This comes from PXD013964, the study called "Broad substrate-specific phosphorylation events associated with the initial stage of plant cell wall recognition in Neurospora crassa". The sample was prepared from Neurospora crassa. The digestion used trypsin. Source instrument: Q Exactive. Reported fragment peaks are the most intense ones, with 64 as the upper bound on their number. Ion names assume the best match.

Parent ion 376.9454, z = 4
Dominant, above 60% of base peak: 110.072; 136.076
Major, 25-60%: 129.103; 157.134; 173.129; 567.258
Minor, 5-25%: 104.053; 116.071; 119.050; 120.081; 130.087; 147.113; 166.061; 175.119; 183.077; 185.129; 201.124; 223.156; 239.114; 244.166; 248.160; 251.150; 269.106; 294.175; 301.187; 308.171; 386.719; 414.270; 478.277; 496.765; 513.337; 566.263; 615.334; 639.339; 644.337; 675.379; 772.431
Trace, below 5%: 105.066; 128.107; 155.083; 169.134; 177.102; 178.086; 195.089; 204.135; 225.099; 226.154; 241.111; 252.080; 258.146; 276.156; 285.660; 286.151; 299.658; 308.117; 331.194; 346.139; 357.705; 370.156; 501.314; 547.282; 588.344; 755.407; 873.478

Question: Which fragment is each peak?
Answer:
- 147.113: y1 +K
- 331.194: y3 +PS
- 588.344: y5 +TR
- 675.379: y6 +S
- 772.431: y7 +P
- 386.719: y7++
- 258.146: y7+++
- 873.478: y8 +T
- 286.151: y10++++ +MH
- 129.103: y1-H2O
- 130.087: y1-NH3
- 755.407: y7-NH3
- 496.765: y9-H2O++
- 173.129: int. SI-CO
- 201.124: int. SI
- 239.114: int. HT
- 241.111: int. MH-CO
- 269.106: int. MH
- 370.156: int. MHT
- 104.053: M immonium
- 110.072: H immonium
- 136.076: Y immonium

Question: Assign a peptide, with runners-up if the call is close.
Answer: YSIMHTPSTRPSK
Estimated confidence: 0.98